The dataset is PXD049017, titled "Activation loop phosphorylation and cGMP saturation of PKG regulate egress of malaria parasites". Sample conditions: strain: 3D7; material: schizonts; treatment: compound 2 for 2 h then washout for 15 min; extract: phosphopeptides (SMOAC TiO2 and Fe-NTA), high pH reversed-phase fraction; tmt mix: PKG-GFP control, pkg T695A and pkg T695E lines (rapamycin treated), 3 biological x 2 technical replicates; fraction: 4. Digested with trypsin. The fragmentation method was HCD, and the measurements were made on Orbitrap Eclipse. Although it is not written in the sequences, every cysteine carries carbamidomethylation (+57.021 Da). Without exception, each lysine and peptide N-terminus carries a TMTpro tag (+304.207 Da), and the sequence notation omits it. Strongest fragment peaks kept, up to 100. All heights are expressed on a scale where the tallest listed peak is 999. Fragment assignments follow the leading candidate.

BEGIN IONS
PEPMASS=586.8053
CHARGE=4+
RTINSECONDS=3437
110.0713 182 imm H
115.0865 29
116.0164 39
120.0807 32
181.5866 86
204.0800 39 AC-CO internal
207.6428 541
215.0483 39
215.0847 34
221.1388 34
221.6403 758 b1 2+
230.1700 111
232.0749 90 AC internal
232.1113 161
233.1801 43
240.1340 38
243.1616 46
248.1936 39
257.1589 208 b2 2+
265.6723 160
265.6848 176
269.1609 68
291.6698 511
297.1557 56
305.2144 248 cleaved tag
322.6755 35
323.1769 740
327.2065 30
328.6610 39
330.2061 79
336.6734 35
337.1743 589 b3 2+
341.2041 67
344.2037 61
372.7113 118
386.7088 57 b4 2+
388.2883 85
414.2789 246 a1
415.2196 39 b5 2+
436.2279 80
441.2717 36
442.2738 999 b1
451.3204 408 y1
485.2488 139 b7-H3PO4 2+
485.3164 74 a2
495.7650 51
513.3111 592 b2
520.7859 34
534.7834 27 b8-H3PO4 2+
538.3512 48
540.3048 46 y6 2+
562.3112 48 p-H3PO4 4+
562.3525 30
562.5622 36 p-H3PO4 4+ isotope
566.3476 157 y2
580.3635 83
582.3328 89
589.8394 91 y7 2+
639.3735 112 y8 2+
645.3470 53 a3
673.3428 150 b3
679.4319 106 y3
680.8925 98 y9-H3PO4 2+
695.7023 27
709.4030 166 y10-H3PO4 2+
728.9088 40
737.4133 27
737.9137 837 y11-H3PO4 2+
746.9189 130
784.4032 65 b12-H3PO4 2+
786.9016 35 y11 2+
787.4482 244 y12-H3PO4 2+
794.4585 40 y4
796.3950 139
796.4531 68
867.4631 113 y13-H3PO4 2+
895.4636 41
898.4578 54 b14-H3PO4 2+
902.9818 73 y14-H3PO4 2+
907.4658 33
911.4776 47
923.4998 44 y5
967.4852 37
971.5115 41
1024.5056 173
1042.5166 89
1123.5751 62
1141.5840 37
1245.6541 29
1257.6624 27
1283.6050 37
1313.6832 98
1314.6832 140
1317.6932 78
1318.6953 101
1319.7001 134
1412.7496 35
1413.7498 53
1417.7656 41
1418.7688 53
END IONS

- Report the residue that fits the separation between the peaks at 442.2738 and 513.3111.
  A difference of 71.0373 is observed; it matches alanine (A), residue mass 71.0371.

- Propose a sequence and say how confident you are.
  1. HACVGGT(+79.97)VVREDIDK - secure, 99%

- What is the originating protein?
  RNA helicase (PF3D7_1468700, Q8IKF0), residues 123 to 137.

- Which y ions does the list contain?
  y1, y2, y3, y4, y5, y6, y7, y8 and y11.

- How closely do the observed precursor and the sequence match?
  Taking 586.8049 as the calculated m/z, the error equals +0.8 ppm.

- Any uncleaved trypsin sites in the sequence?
  Yes: after R10 (1 in all).